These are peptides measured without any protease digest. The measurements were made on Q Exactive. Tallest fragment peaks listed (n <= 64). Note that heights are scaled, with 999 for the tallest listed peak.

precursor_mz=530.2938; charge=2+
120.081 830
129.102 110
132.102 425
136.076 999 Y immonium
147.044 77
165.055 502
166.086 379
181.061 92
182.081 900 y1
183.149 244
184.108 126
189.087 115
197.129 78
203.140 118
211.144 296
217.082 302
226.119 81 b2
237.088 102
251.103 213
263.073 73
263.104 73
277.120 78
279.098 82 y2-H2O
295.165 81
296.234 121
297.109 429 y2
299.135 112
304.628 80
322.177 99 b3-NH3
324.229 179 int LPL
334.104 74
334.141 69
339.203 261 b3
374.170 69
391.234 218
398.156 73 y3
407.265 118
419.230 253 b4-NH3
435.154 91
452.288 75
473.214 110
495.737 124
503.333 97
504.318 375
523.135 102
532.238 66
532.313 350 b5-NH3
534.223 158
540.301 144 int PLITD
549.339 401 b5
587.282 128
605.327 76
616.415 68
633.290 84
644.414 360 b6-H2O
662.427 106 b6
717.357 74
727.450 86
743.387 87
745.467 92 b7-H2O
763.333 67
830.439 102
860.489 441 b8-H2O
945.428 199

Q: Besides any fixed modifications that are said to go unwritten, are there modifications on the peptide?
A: No, there is none to report.

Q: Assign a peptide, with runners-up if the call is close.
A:
- QPLPLITDY 99%

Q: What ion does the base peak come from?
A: m/z 136.076 = Y immonium; the immonium ion of tyrosine.